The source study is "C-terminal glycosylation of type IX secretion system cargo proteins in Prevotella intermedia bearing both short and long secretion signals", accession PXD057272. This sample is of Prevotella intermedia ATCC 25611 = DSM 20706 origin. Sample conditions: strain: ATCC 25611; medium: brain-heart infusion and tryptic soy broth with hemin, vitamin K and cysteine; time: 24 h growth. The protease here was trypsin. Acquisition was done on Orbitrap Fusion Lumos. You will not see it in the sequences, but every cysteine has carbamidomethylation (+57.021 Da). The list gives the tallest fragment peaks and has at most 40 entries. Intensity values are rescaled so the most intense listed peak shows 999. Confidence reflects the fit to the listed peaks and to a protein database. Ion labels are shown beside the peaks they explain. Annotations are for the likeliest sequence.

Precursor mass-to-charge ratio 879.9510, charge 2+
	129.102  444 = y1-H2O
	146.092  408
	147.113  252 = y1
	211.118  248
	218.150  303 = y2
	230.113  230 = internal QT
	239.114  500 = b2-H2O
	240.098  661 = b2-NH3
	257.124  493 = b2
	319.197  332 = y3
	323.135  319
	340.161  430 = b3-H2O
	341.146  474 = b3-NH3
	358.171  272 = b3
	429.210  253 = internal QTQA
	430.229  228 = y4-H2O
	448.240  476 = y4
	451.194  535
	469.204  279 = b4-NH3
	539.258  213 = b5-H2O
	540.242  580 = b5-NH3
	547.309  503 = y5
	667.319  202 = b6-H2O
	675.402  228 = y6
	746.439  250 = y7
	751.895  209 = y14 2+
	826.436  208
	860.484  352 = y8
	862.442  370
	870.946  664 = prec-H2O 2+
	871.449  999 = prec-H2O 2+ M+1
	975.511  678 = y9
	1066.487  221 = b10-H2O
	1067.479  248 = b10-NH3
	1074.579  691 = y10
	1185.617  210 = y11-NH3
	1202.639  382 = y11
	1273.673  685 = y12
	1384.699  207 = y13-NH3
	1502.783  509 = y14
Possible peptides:
1. QQTQAQVDNAKVETAK: 99%
Modified residues: none
Formula: C72H123N23O28
Intensity explained: 87%
Cleavages seen: 14 of 15
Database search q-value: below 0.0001
Measured neutral mass: 1757.887 Da
Order not fixed by the main ion series: none